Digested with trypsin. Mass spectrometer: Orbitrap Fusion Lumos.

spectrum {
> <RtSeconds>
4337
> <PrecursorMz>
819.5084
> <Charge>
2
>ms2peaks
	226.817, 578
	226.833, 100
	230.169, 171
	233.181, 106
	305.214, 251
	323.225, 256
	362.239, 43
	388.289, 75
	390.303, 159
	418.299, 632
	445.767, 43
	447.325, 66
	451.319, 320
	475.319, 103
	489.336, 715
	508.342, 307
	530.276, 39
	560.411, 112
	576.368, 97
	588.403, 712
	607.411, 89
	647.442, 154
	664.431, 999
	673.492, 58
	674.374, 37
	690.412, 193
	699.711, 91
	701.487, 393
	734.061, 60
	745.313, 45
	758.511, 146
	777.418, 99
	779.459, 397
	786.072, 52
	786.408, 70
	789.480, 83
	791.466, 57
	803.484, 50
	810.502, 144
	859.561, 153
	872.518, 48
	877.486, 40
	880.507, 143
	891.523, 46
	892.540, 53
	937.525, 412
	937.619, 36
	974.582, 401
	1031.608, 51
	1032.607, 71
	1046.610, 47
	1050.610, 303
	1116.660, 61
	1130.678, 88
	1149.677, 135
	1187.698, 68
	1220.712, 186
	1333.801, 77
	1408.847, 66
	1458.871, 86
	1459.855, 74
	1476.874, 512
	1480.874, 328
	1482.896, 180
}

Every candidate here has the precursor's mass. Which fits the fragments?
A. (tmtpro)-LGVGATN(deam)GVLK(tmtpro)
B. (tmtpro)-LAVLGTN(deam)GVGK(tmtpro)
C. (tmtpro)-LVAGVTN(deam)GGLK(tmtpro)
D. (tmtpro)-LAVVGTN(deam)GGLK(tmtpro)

B, sequence (tmtpro)-LAVLGTN(deam)GVGK(tmtpro). Matching the b and y ions to the spectrum gives 6 for A, 20 for B, 6 for C and 8 for D.

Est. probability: 0.99
Ions assigned: 305.214 whole tag, 390.303 a1+, 418.299 b1+, 451.319 y1+, 489.336 b2+, 508.342 y2+, 560.411 a3+, 588.403 b3+, 607.411 y3+, 664.431 y4+, 673.492 a4+, 701.487 b4+, 758.511 b5+, 779.459 y5+, 810.502 parent-H2O++, 859.561 b6+, 880.507 y6+, 937.525 y7+, 974.582 b7+, 1031.608 b8+, 1032.607 y8-H2O+, 1050.610 y8+, 1130.678 b9+, 1149.677 y9+, 1187.698 b10+, 1220.712 y10+